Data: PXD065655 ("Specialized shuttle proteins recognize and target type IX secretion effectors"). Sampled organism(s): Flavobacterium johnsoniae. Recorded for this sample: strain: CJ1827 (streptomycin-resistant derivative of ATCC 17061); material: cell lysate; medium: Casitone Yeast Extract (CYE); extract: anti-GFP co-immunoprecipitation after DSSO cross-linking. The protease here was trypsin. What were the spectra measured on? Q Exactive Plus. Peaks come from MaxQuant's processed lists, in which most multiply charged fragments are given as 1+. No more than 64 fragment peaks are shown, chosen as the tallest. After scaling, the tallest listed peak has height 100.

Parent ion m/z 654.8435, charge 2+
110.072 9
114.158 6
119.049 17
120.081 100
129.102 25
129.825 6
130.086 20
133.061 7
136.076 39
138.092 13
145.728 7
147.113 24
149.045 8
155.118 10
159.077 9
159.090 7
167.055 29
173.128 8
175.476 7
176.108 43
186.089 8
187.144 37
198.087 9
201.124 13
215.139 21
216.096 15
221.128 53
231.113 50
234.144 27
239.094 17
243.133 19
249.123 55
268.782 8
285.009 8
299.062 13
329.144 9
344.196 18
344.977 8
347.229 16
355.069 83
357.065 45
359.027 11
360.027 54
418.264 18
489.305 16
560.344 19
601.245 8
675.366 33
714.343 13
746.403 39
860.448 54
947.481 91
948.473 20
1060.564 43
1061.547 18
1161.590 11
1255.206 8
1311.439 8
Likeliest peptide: FTLSNADAAALSK
Estimated confidence: confident, 99%
Other contenders: -
Mods: none
Molecular formula: C57H93N15O20
Theoretical neutral mass: 1307.6721 Da
Intensity explained: 57%
Bonds covered: 11 of 12
Neutral mass: 1307.672 Da
Matched peaks:
  120.081 immonium F
  129.102 y1-H2O
  130.086 y1-NH3
  147.113 y1
  173.128 int(LS-CO)
  186.089 int(NA)
  187.144 int(TL-CO)
  201.124 int(LS)
  215.139 int(TL)
  221.128 a2
  231.113 b2-H2O
  234.144 y2
  249.123 b2
  329.144 int(ADAA)
  344.196 b3-H2O
  347.229 y3
  418.264 y4
  489.305 y5
  560.344 y6
  675.366 y7
  746.403 y8
  860.448 y9
  947.481 y10
  1060.564 y11